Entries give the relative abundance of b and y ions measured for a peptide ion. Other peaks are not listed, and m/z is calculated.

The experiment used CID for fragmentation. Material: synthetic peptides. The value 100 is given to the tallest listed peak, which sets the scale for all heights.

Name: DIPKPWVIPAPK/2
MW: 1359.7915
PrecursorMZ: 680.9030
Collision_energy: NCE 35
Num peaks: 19
244.166 8 y(2)+
315.203 2 y(3)+
412.255 16 y(4)+
454.266 19 b(4)+
518.321 6 y(9)++
525.340 4 y(5)+
551.319 3 b(5)+
566.847 100 y(10)++
607.850 1 b(11)++
623.390 33 y(11)++
624.408 5 y(6)+
810.487 2 y(7)+
907.540 78 y(8)+
949.551 7 b(8)+
1035.635 3 y(9)+
1046.603 2 b(9)+
1117.641 7 b(10)+
1132.688 11 y(10)+
1214.693 2 b(11)+

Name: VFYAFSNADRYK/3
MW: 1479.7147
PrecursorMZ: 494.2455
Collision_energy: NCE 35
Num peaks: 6
247.144 8 b(2)+
410.207 1 b(3)+
500.746 1 y(8)++
536.265 5 y(9)++
617.796 100 y(10)++
691.330 13 y(11)++

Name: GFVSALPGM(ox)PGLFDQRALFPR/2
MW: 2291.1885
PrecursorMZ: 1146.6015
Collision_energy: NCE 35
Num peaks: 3
876.428 10 b(9)+
887.521 100 y(7)+
1405.682 20 b(14)+

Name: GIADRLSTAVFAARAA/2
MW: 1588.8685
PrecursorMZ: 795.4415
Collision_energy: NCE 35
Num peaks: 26
317.193 1 y(3)+
388.230 3 y(4)+
459.267 4 y(5)+
513.278 7 b(5)+
566.311 1 b(11)++
601.830 6 b(12)++
606.336 9 y(6)+
617.357 100 y(12)++
626.362 2 b(6)+
674.870 3 y(13)++
705.404 9 y(7)+
710.389 3 y(14)++
713.394 2 b(7)+
715.399 42 b(14)++
750.918 13 b(15)++
766.931 2 y(15)++
776.441 8 y(8)+
814.442 2 b(8)+
877.489 10 y(9)+
885.479 6 b(9)+
964.521 24 y(10)+
984.547 16 b(10)+
1077.605 22 y(11)+
1131.616 8 b(11)+
1202.653 9 b(12)+
1273.690 5 b(13)+

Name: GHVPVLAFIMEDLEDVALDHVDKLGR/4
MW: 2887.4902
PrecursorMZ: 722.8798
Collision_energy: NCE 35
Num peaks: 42
294.156 4 b(3)+
337.703 3 b(7)++
411.237 13 b(8)++
412.741 2 y(7)++
467.779 12 b(9)++
473.319 1 y(4)+
490.277 2 b(5)+
526.796 2 y(9)++
527.286 2 y(14)+++
533.299 5 b(10)++
562.315 4 y(10)++
597.821 5 b(11)++
603.361 7 b(6)+
608.643 2 y(16)+++
611.849 4 y(11)++
652.323 28 y(17)+++
655.334 6 b(12)++
669.362 9 y(12)++
674.398 15 b(7)+
690.018 19 y(18)+++
711.876 2 b(13)++
733.884 15 y(13)++
734.701 6 b(20)+++
739.040 5 y(19)+++
762.719 1 y(20)+++
776.397 2 b(14)++
790.426 6 y(14)++
821.467 27 b(8)+
824.474 3 y(7)+
833.911 2 b(15)++
847.939 16 y(15)++
848.765 32 b(23)+++
883.445 1 b(16)++
898.811 9 y(24)+++
912.460 65 y(16)++
934.551 12 b(9)+
977.981 100 y(17)++
1034.523 24 y(18)++
1065.591 1 b(10)+
1108.057 8 y(19)++
1143.575 3 y(20)++
1200.117 2 y(21)++

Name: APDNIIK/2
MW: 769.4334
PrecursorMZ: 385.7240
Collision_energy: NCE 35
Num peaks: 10
147.113 5 y(1)+
169.097 4 b(2)+
260.197 3 y(2)+
284.124 2 b(3)+
350.205 100 y(6)++
487.324 2 y(4)+
511.251 2 b(5)+
602.351 18 y(5)+
624.335 6 b(6)+
699.404 8 y(6)+

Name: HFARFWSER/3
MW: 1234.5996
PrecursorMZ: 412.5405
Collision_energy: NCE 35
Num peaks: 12
175.119 5 y(1)+
256.640 8 b(4)++
285.135 9 b(2)+
330.174 2 b(5)++
391.194 6 y(3)+
440.725 1 y(6)++
466.730 2 b(7)++
476.243 41 y(7)++
531.251 7 b(8)++
549.778 100 y(8)++
577.273 2 y(4)+
724.341 2 y(5)+